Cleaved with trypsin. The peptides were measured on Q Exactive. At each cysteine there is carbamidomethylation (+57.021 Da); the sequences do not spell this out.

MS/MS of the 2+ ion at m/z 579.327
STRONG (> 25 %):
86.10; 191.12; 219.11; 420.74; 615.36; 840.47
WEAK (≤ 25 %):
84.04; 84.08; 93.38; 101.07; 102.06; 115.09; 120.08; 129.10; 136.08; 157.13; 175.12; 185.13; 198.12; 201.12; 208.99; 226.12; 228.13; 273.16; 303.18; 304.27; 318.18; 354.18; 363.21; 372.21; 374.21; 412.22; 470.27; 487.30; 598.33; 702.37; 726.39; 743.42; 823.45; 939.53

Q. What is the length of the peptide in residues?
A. Length: 11 residues.

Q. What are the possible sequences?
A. AFVPQQLAAGR
Confidence: 99%

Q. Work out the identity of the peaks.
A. 175.12: y1 +R | 303.18: y3 +AG | 374.21: y4 +A | 487.30: y5 +L | 615.36: y6 +Q | 743.42: y7 +Q | 372.21: y7^2+ | 840.47: y8 +P | 420.74: y8^2+ | 939.53: y9 +V | 470.27: y9^2+ | 219.11: b2 +AF | 318.18: b3 +V | 598.33: y6-NH3 | 726.39: y7-NH3 | 823.45: y8-NH3 | 412.22: y8-NH3^2+ | 191.12: a2 | 157.13: internal LA-CO | 185.13: internal LA | 198.12: internal PQ-CO | 226.12: internal PQ | 354.18: internal PQQ | 84.04: immonium Q-NH3 | 86.10: immonium L/I | 101.07: immonium Q | 120.08: immonium F